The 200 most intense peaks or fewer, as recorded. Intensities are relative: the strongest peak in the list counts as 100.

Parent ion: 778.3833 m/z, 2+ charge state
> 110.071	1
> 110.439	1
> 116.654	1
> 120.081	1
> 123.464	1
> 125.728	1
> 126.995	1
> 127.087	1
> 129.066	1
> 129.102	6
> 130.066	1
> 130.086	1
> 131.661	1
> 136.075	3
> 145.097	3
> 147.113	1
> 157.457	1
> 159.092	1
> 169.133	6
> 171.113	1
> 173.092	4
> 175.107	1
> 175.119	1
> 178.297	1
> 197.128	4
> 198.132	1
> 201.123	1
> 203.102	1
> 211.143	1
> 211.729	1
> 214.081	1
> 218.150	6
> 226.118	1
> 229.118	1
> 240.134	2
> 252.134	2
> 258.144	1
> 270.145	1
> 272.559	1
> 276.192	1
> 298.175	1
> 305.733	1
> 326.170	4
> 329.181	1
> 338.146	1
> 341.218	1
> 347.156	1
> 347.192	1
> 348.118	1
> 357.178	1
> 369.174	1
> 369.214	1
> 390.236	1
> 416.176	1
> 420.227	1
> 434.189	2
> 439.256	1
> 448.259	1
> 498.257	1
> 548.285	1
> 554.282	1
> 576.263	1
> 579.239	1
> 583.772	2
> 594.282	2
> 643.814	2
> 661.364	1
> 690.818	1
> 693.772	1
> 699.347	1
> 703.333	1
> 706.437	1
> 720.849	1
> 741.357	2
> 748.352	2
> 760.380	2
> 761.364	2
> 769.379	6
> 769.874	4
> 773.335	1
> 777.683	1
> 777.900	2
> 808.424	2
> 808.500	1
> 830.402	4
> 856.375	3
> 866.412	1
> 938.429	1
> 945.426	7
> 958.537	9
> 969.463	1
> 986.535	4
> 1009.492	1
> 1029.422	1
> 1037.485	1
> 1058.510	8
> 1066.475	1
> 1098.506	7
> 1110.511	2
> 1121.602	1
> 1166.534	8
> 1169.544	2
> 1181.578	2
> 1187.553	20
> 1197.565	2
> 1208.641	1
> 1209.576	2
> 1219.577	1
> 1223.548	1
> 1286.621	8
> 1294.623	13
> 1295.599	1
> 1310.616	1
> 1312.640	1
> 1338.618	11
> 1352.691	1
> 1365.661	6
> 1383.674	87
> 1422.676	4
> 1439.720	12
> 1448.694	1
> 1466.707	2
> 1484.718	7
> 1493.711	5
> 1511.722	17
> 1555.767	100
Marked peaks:
imm. F: 120.081
a_2: 145.097
internal PV-CO: 169.133
b_2: 173.092
internal PV: 197.128
internal PV+i: 198.132
y_2-NH3: 201.123
y_2: 218.150
internal VE: 229.118
internal EK-H2O: 240.134
b_3-H2O: 252.134
internal EK: 258.144
b_3: 270.145
internal TPV: 298.175
internal PVE: 326.170
y_3-H2O: 329.181
a_4: 341.218
y_3: 347.192
internal QVE: 357.178
b_4: 369.214
internal PVEL: 439.256
b_5: 498.257
internal PVELD[+21.9819]: 576.263
y_10(2+): 594.282
y_11(2+): 643.814
b_7: 748.352
precursor-H2O(2+): 769.379
y_7: 808.424
y_8: 945.426
y_9: 1058.510
b_10: 1110.511
y_10-H2O: 1169.544
a_11: 1181.578
y_10: 1187.553
b_11: 1209.576
y_11: 1286.621
a_12: 1310.616
b_12: 1338.618
y_12-H2O: 1365.661
y_12: 1383.674
b_13-H2O: 1448.694
b_13: 1466.707
y_13: 1484.718
precursor: 1555.767
Top hit: ATPVELDFSQVEKA plus a sodium ion in place of a proton (+21.982 Da), site not determined
Est. probability: 90%

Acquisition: The enzyme used for digestion was trypsin. The instrument used was Orbitrap Fusion Lumos. Multiply charged fragments may be listed at their singly charged m/z, since the data were charge-deconvoluted.